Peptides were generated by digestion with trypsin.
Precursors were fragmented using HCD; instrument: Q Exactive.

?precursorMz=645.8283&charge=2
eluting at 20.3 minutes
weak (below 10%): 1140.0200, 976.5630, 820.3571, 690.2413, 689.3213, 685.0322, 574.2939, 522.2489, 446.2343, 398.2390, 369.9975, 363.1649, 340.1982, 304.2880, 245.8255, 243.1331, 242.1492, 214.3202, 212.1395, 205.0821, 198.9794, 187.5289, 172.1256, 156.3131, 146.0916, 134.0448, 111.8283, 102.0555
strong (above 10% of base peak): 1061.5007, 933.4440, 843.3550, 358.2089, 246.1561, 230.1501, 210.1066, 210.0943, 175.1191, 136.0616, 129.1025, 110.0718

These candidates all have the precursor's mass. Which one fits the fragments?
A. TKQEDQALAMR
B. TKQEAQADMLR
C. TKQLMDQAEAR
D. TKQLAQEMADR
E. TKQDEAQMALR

Best fit: C
Matched b and y ion counts: 5 for A, 5 for B, 10 for C, 6 for D and 5 for E.

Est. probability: 99%
Peak assignments:
mz,ion
175.1191,y(1)
246.1561,y(2)
446.2343,y(4)
574.2939,y(5)
689.3213,y(6)
820.3571,y(7)
933.4440,y(8)
1061.5007,y(9)
230.1501,b(2)
358.2089,b(3)
522.2489,y(9)-H2O++
212.1395,b(2)-H2O
340.1982,b(3)-H2O
102.0555,immonium E